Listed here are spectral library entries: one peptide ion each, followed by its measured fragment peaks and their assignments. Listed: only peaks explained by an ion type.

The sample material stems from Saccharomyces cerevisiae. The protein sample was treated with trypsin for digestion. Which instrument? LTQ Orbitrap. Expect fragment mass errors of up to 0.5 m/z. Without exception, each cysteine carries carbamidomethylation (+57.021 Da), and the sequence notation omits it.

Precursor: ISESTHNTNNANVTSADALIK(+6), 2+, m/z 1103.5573
450.42	74	y(4)
565.36	23	y(5)
655.23	33	b(6)
723.62	38	y(7)
769.50	41	b(7)
824.52	87	y(8)
825.49	21	y(8) iso1
845.04	44	y(16)^2
870.38	30	b(8)
895.38	21	y(17)^2
923.50	30	y(9)
939.09	68	y(18)^2
956.37	22	a(9)
984.29	36	b(9)
994.80	24	y(19)-H2O^2
1003.88	34	y(19)^2
1037.75	52	y(10)
1080.56	21	b(10)-H2O
1169.48	42	b(11)
1170.55	26	b(11) iso1
1222.60	36	y(12)
1283.61	29	b(12)
1336.77	53	y(13)
1365.61	43	b(13)-NH3
1382.61	100	b(13)
1383.68	40	b(13) iso1
1437.61	84	y(14)
1438.74	30	y(14) iso1
1465.67	32	b(14)-H2O
1483.70	30	b(14)
1534.73	29	y(15)-NH3
1551.81	89	y(15)
1641.66	27	b(16)
1739.72	47	b(17)-NH3
1756.71	100	b(17)
1757.70	64	b(17) iso1
Confidence: 99%